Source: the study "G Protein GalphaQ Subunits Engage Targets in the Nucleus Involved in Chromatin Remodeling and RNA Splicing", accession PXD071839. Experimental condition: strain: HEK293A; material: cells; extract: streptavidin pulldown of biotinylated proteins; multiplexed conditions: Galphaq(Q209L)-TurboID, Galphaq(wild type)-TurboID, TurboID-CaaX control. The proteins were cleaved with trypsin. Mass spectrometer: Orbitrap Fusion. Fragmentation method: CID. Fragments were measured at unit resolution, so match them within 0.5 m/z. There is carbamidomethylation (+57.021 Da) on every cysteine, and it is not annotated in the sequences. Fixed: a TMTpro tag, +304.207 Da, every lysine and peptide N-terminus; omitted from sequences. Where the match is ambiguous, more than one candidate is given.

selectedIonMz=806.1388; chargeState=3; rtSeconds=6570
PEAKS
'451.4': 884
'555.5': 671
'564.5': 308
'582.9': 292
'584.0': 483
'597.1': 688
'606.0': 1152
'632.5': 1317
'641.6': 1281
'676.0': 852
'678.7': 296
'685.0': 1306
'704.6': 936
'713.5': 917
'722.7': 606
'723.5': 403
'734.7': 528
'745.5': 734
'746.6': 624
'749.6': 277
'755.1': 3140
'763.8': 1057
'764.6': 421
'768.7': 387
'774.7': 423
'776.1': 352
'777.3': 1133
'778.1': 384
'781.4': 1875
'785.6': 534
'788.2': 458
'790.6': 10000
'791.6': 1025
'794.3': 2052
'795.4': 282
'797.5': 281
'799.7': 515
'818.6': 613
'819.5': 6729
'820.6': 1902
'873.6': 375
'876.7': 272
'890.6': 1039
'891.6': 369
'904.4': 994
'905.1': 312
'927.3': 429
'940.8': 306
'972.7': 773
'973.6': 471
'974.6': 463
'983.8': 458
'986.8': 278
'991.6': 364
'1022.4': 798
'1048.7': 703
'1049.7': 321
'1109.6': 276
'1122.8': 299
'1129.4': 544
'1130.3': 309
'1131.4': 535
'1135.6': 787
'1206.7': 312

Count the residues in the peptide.
It contains 18 residues.

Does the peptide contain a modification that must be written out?
None to report.

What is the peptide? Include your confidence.
- LVLDQVHTASGTAPGTLK: confident

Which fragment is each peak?
451.4 -> y1 | 564.5 -> y2 | 606.0 -> b8++ | 632.5 -> b9-H2O++ | 641.6 -> b9++ | 676.0 -> b10-H2O++ | 685.0 -> b10++ | 704.6 -> b11-H2O++ or y4-H2O | 713.5 -> b11++ | 745.5 -> b4 | 755.1 -> b12-H2O++ | 790.6 -> b13-H2O++ | 799.7 -> b13++ | 819.5 -> y5 | 820.6 -> y5 M+1 | 876.7 -> b15++ | 890.6 -> y6 | 891.6 -> y6 M+1 | 972.7 -> b6 | 1048.7 -> y8 | 1049.7 -> y8 M+1 | 1135.6 -> y9 | 1206.7 -> y10

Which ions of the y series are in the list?
y1, y2, y5, y6, y8, y9 and y10.

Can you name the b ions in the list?
b4, b6, b8, b9, b10, b11, b13 and b15.